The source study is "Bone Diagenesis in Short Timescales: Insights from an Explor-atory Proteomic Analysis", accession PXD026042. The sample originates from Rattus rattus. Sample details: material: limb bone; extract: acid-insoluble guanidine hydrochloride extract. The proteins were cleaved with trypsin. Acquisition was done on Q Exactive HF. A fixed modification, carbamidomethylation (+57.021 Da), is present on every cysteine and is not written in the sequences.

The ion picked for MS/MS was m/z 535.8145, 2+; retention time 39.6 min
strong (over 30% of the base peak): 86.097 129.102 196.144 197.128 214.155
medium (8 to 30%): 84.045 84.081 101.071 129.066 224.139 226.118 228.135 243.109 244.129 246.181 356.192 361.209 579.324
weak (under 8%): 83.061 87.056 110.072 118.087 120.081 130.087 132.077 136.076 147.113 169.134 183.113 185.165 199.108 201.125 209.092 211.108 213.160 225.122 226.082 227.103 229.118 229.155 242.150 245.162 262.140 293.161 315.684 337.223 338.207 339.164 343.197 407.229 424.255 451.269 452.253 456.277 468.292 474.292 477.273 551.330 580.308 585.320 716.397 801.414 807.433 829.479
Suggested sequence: QILNQIDKV, probability 0.99
PTMs: none; Elemental formula: C47H83N13O15; Calculated monoisotopic mass: 1069.6132 Da; Matched intensity: 60%; Bond coverage: 6 of 8; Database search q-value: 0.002; From protein: Alpha-2-HS-glycoprotein (Ahsg, P24090); Position in protein: 58-66; Neutral mass: 1069.614 Da; Peptide ends: one end was not made by the enzyme
Fragment assignments: immonium Q-NH3 (84.045); immonium K-NH3 (84.081); immonium L/I (86.097); immonium N (87.056); a1 (101.071); y1 (118.087); internal ID-CO (201.125); a2 (214.155); b2-H2O (224.139); b2-NH3 (225.122); internal LN (228.135); internal ID (229.118); y2-NH3 (229.155); b2 (242.150); internal NQ (243.109); internal DK (244.129); y2 (246.181); b3-H2O (337.223); b3-NH3 (338.207); y3-H2O (343.197); internal LNQ (356.192); y3 (361.209); b4-H2O (451.269); b4-NH3 (452.253); y4-H2O (456.277); y4 (474.292); b8++ (477.273); b5-H2O (579.324); b5-NH3 (580.308); y5-NH3 (585.320); y6 (716.397); b7-H2O (807.433); y7 (829.479)